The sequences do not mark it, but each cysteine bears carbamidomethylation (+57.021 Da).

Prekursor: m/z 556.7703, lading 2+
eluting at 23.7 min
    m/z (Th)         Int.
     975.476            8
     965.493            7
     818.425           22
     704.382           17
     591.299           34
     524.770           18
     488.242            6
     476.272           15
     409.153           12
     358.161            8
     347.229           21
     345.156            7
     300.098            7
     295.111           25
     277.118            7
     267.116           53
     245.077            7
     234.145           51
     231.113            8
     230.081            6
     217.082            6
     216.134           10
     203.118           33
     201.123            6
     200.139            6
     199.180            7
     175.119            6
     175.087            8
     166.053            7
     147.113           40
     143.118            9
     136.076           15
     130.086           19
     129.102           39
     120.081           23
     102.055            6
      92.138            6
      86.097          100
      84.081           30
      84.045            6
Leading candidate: M(ox)FNLN(deam)EISK
How sure: high
Calculated mass: 1111.5220 Da; Bond coverage: 8 of 8; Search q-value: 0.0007; Taxon: Acetivibrio thermocellus; Observed mass: 1111.526 Da; Residues the ladder does not order: none
Peak labels: {"y1": 147.113, "y2": 234.145, "y3": 347.229, "y4": 476.272, "y5": 591.299, "y6": 704.382, "y7": 818.425, "y8": 965.493, "b2": 295.111, "b3": 409.153, "y1-H2O": 129.102, "y1-NH3": 130.086, "y2-H2O": 216.134, "b2-CH4SO": 231.113, "b3-CH4SO": 345.156, "a2": 267.116, "p-CH4SO++": 524.770, "internal IS": 201.123, "internal N(deam)E-CO": 217.082, "internal N(deam)E": 245.077, "internal LN(deam)E": 358.161, "imm. E-H2O": 84.045, "imm. K-NH3": 84.081, "imm. L/I": 86.097, "imm. E": 102.055, "imm. F": 120.081}

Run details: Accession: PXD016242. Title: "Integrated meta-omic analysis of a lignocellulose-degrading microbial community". Digestion: trypsin. Data were collected with HCD fragmentation on Q Exactive.